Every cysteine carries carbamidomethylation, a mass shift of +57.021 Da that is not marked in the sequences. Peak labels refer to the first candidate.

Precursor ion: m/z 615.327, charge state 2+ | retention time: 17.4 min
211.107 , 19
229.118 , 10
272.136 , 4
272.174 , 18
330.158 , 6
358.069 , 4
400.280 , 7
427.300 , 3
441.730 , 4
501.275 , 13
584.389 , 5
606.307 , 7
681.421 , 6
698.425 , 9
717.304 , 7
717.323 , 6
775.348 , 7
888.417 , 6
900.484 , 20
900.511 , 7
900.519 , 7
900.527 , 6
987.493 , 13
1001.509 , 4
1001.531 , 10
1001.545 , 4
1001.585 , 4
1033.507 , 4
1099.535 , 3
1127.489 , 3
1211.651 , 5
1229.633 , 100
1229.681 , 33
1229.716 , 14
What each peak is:
211.107,b2-H2O
229.118,b2
272.174,y2
501.275,y9^2
584.389,y5
698.425,y6
717.304,b7
900.484,y8
1001.531,y9
Shortlist: {"[Acetyl]-SVTSDNALKPR": "near certain"}
Modified residues: acetylation on the N-terminus
Explained intensity: 29%
Cleavages seen: 6 of 10
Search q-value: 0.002
Organism: Opisthorchis viverrini
Order taken from the database: S1-V2, S4-D5, L8-K9, P10-R11

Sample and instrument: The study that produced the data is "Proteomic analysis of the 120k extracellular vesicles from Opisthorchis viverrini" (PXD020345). Source species: Opisthorchis viverrini. Sample conditions: material: 120k extracellular vesicles from adult worm excretory/secretory products; medium: RPMI 1640 with 1% glucose; fraction: gel slice 2. The digest was prepared with trypsin. The mass spectrometer used for acquisition was TripleTOF 6600.